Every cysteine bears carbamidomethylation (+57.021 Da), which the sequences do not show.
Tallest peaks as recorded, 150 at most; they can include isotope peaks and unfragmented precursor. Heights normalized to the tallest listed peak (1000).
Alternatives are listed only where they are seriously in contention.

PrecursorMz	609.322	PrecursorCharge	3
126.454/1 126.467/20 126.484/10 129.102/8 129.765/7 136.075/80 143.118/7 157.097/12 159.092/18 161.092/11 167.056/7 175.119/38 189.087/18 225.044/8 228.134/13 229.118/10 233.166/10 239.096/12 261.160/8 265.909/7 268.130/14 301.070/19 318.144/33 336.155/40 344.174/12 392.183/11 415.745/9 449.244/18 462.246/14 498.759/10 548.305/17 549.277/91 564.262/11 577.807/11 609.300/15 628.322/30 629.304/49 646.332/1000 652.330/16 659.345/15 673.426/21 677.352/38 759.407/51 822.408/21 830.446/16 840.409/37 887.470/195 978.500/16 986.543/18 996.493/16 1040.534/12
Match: TSFIVEYVGAIPSTWR (99%)
PTMs: none
Molecular formula: C86H128N20O24
Intensity explained: 90%
Protein: alpha-1,3-glucan synthase (SMACR_05986, A0A8S8ZUS7)
Location: 779-794
Species: Sordaria macrospora
Assigned peaks: 175.119 -> y1, 462.246 -> y3, 549.277 -> y4, 646.332 -> y5, 759.407 -> y6, 830.446 -> y7, 887.470 -> y8, 986.543 -> y9, 189.087 -> b2, 336.155 -> b3, 449.244 -> b4, 548.305 -> b5, 677.352 -> b6, 840.409 -> b7, 996.493 -> b9, 344.174 -> y2-17, 628.322 -> y5-18, 629.304 -> y5-17, 318.144 -> b3-18, 659.345 -> b6-18, 822.408 -> b7-18, 978.500 -> b9-18, 161.092 -> a2, 129.102 -> int(VG-28), 157.097 -> int(VG), 228.134 -> int(VGA), 229.118 -> int(VE), 233.166 -> int(FI-28), 261.160 -> int(FI), 392.183 -> int(VEY), 136.075 -> immonium Y, 159.092 -> immonium W

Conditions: The origin of the sample is Sordaria macrospora. The sample: strain: R19027 (wild type); genotype: wild type; genome: PRJNA391581; material: mycelium; time: 7 days; medium: BMM liquid medium; method: trypsin digestion, pH 8. Protein cleavage by trypsin.